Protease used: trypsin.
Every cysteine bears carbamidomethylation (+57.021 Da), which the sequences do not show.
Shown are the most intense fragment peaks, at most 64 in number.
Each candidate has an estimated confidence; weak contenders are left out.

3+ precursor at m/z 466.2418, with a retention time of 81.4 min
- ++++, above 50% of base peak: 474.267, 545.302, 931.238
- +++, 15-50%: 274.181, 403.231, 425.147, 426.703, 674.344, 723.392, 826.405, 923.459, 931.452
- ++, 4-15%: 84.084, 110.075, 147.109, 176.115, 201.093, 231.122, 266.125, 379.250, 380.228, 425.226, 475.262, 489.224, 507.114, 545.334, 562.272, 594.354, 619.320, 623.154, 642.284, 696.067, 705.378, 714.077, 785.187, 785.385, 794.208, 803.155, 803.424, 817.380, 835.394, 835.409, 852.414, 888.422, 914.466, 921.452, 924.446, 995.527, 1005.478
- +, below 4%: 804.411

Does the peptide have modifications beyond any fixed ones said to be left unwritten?
No reportable modification.

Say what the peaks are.
b3 at 379.250; y3 at 403.231; y4 at 474.267; y5 at 545.302; b10^2+ at 562.272; y6 at 674.344; b6-H2O at 705.378; b6 at 723.392; y7-H2O at 785.385; b7-NH3 at 835.394; b7 at 852.414; b8 at 923.459

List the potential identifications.
- KHLTNEEAAEVR (confidence 0.99)

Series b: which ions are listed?
b3, b6, b7, b8 and b10.

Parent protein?
Catalase (katA, P77872, Helicobacter pylori), residues 224 to 235.